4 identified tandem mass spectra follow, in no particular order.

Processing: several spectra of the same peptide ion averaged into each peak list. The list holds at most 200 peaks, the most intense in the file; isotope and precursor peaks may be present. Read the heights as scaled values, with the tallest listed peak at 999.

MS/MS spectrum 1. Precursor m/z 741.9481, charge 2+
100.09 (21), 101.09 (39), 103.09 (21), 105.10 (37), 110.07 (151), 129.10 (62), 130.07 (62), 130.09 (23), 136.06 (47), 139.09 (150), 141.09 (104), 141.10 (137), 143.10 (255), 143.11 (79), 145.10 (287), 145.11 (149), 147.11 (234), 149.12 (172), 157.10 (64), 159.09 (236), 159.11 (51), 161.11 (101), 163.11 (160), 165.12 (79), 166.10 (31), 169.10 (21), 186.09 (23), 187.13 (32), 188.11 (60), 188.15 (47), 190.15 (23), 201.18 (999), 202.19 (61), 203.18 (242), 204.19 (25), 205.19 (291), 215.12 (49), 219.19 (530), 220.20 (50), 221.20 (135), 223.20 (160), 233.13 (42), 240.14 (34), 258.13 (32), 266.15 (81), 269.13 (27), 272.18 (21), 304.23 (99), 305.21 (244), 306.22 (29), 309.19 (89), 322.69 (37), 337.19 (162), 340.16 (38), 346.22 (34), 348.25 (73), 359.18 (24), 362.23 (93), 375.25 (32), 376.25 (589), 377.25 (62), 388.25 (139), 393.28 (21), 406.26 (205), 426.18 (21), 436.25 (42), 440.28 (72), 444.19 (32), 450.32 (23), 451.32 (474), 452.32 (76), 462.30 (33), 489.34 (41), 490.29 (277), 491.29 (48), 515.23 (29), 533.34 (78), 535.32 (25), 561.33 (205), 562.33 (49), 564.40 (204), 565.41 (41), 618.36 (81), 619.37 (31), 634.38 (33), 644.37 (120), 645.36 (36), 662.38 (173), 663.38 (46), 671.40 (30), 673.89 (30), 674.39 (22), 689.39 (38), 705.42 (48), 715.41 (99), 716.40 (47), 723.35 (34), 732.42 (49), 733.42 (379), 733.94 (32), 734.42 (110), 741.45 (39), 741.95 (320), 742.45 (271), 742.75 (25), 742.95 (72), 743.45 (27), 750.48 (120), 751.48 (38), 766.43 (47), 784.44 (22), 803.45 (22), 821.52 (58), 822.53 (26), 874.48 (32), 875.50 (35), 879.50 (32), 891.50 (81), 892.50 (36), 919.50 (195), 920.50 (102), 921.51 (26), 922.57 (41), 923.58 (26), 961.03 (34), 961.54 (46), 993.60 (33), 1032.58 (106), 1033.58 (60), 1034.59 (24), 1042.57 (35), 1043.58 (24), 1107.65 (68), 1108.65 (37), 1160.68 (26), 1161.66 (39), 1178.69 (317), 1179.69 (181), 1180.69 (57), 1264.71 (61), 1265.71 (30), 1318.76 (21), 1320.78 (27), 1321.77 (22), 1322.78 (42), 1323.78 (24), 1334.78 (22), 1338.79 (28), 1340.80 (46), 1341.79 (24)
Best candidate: [iTRAQ8plex]-ANATAWLK[iTRAQ8plex]
Match probability: 0.99
Close rivals: -
Interpreted peaks: 376.25 -> b1, 451.32 -> y1, 733.42 -> b5, 741.95 -> precursor++, 490.29 -> b2, 742.45 -> precursor++ isotope, 305.21 -> intact tag, 159.09 -> immonium W, 561.33 -> b3, 564.40 -> y2, 919.50 -> b6, 662.38 -> b4, 750.48 -> y3, 644.37 -> b4-H2O, 734.42 -> b5 isotope, 1032.58 -> b7, 920.50 -> b6 isotope, 715.41 -> b5-H2O, 891.50 -> a6, 533.34 -> a3, 452.32 -> y1 isotope, 348.25 -> a1, 742.95 -> precursor++ 2nd isotope, 1107.65 -> y7, 377.25 -> b1 isotope, 1033.58 -> b7 isotope, 821.52 -> y4, 562.33 -> b3 isotope, 491.29 -> b2 isotope, 705.42 -> a5, 716.40 -> b5-NH3, 663.38 -> b4 isotope, 922.57 -> y5, 565.41 -> y2 isotope, 751.48 -> y3 isotope, 1108.65 -> y7 isotope, 892.50 -> a6 isotope, 645.36 -> b4-NH3, 462.30 -> a2, 634.38 -> a4, 993.60 -> y6, 306.22 -> intact tag isotope, 743.45 -> precursor++ 3rd isotope, 923.58 -> y5 isotope, 921.51 -> b6 2nd isotope, 822.53 -> y4 isotope, 1034.59 -> b7 2nd isotope, 359.18 -> internal-TAW

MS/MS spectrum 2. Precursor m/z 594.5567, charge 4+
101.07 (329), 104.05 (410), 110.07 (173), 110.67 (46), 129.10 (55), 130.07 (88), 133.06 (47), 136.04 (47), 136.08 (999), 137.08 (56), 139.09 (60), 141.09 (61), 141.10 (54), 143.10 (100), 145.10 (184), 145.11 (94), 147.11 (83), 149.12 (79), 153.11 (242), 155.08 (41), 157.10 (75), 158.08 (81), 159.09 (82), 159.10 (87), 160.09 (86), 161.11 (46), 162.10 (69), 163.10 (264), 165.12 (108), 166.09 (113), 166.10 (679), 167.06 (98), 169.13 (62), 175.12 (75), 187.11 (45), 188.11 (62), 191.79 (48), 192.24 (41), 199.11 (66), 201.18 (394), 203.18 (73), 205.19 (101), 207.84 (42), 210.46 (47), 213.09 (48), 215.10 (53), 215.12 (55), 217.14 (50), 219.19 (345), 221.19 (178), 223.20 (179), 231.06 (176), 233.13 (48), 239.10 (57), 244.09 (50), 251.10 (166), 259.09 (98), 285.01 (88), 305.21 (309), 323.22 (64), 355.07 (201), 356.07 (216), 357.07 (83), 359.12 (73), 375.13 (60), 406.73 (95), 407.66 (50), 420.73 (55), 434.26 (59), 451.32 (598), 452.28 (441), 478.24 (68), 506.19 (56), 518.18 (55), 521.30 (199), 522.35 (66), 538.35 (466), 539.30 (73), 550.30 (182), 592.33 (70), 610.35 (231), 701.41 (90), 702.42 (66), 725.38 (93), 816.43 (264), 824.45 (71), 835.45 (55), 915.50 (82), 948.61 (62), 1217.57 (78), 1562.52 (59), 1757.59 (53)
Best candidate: [iTRAQ8plex]-FSATFDDQMLVDYSK[iTRAQ8plex]
Match probability: 0.99
Close rivals: -
Interpreted peaks: 136.08 -> immonium Y, 451.32 -> y1, 538.35 -> y2, 452.28 -> b1, 104.05 -> immonium M, 101.07 -> immonium Q, 305.21 -> intact tag, 816.43 -> y4, 610.35 -> b3, 521.30 -> b2-H2O, 701.41 -> y3, 915.50 -> y5, 539.30 -> b2, 359.12 -> internal-DDQ, 592.33 -> b3-H2O, 702.42 -> y3 isotope, 375.13 -> internal-DQM, 506.19 -> internal-FDDQ, 137.08 -> immonium Y isotope

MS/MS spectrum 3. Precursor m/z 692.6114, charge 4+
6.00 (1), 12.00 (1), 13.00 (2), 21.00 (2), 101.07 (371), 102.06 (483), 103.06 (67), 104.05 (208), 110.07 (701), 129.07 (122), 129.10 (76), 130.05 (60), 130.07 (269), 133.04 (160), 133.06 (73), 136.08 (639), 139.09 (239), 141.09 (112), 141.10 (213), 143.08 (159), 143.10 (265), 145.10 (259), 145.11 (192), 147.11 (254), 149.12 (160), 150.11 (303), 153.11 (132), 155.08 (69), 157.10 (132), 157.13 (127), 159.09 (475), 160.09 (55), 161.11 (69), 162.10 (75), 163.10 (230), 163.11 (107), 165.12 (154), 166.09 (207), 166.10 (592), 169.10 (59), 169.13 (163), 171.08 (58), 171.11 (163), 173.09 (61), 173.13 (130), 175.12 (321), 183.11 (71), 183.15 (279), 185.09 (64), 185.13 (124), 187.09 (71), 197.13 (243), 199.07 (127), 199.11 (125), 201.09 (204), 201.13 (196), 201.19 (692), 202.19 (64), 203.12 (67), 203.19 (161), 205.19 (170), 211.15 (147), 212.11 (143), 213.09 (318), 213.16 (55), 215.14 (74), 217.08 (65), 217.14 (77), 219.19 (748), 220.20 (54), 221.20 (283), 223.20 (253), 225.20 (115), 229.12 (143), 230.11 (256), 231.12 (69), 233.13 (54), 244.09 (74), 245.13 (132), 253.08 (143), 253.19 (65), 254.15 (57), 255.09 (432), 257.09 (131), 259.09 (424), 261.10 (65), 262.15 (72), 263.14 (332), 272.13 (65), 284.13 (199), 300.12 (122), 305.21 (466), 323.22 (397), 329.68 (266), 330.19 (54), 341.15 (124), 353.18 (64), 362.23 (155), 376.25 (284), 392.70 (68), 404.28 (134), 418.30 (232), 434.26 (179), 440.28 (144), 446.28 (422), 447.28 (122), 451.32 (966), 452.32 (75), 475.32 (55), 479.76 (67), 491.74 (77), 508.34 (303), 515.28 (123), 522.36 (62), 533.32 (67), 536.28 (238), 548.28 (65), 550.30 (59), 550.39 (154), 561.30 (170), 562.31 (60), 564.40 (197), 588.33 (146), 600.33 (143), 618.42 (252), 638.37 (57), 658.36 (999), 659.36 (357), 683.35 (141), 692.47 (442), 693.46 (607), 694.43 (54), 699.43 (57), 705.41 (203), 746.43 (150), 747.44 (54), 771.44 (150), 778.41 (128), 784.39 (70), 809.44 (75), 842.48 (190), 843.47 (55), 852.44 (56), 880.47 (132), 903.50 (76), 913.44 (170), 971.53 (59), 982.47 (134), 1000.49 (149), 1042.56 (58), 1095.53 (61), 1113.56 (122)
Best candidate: [iTRAQ8plex]-AC[Carbamidomethyl]FTESIQTQIAAAEALPDAISR
Match probability: 0.99
Close rivals: -
Interpreted peaks: 658.36 -> y6, 102.06 -> immonium E, 305.21 -> intact tag, 446.28 -> y4, 101.07 -> immonium Q, 659.36 -> y6 isotope, 175.12 -> y1, 376.25 -> b1, 329.68 -> y6++, 536.28 -> b2, 842.48 -> y8, 561.30 -> y5, 913.44 -> b5, 133.04 -> immonium C(cam), 771.44 -> y7, 1000.49 -> b6, 683.35 -> b3, 982.47 -> b6-H2O, 245.13 -> y2-NH3, 447.28 -> y4 isotope, 1113.56 -> b7, 262.15 -> y2, 784.39 -> b4, 1095.53 -> b7-H2O, 562.31 -> y5 isotope, 971.53 -> y9, 1042.56 -> y10, 843.47 -> y8 isotope, 330.19 -> y6++ isotope

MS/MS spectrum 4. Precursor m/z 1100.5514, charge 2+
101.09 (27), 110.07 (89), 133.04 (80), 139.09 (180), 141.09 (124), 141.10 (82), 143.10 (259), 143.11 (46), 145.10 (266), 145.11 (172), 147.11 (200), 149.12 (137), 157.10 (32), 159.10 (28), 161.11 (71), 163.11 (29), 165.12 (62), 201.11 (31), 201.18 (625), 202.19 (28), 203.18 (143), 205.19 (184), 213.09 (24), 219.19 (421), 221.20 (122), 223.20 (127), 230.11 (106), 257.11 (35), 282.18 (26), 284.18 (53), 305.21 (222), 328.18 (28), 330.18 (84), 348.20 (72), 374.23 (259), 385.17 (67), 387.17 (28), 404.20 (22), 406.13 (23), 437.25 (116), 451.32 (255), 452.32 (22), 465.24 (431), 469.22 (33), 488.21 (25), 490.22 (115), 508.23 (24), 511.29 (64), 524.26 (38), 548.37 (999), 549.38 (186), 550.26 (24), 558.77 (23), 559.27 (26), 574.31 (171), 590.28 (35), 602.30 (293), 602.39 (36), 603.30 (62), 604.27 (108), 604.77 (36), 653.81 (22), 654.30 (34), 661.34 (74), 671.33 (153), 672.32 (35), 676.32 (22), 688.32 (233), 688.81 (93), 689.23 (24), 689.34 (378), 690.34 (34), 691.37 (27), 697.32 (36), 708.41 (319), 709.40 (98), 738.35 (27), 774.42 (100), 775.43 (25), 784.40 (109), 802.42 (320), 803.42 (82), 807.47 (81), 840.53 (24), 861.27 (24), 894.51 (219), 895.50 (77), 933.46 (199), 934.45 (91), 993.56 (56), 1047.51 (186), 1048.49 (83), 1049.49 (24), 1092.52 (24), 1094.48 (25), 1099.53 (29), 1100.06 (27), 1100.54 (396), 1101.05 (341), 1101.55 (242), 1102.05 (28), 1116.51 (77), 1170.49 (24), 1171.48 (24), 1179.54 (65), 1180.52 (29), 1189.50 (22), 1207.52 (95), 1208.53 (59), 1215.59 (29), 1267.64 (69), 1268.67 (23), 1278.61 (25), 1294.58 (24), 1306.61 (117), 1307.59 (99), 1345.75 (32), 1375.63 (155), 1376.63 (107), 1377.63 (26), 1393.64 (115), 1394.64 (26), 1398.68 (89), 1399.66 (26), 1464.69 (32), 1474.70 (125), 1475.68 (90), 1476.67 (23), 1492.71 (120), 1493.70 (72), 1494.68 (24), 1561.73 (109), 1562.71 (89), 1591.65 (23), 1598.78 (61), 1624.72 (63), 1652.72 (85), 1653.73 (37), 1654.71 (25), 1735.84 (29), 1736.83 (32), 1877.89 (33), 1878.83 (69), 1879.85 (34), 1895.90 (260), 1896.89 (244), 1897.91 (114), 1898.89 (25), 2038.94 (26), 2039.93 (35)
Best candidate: [iTRAQ8plex]-C[Carbamidomethyl]HSIMNC[Carbamidomethyl]VSVC[Carbamidomethyl]PK[iTRAQ8plex]
Match probability: 0.99
Close rivals: -
Interpreted peaks: 548.37 -> y2, 465.24 -> b1, 689.34 -> b3, 802.42 -> b4, 708.41 -> y3, 602.30 -> b2, 451.32 -> y1, 688.32 -> b9-H2O++, 305.21 -> intact tag, 894.51 -> y5, 933.46 -> b5, 549.38 -> y2 isotope, 1047.51 -> b6, 574.31 -> a2, 1375.63 -> b9-H2O, 671.33 -> b3-H2O, 1474.70 -> b10-H2O, 1492.71 -> b10, 1306.61 -> b8, 437.25 -> a1, 1393.64 -> b9, 784.40 -> b4-H2O, 604.27 -> b7++, 1376.63 -> b9-H2O isotope, 774.42 -> a4, 1307.59 -> b8 isotope, 709.40 -> y3 isotope, 1207.52 -> b7, 688.81 -> b9-H2O++ isotope, 934.45 -> b5 isotope, 1475.68 -> b10-NH3, 110.07 -> immonium H, 1398.68 -> y9, 1652.72 -> b11, 803.42 -> b4 isotope, 807.47 -> y4, 133.04 -> immonium C(cam), 895.50 -> y5 isotope, 661.34 -> a3, 1493.70 -> b10 isotope, 1267.64 -> y8, 1179.54 -> a7, 1624.72 -> a11, 603.30 -> b2 isotope, 1598.78 -> y11, 1208.53 -> b7 isotope, 993.56 -> y6, 524.26 -> b6++, 1653.73 -> b11 isotope, 604.77 -> b7++ isotope, 697.32 -> b9++, 654.30 -> b8++ isotope, 690.34 -> b3 isotope, 469.22 -> internal-HSIM, 1736.83 -> y12 isotope, 1464.69 -> a10, 1735.84 -> y12, 738.35 -> b10-NH3++, 691.37 -> y3-NH3, 1394.64 -> b9 isotope, 1399.66 -> y9 isotope, 1377.63 -> b9-H2O 2nd isotope, 1654.71 -> b11 2nd isotope, 775.43 -> a4 isotope, 1278.61 -> a8, 1494.68 -> b10 2nd isotope, 1476.67 -> b10-NH3 isotope, 406.13 -> internal-MNC[Carbamidomethyl], 1189.50 -> b7-H2O, 452.32 -> y1 isotope, 653.81 -> b8++

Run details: The sample under study is from Escherichia coli. MS2 fragmentation method: HCD.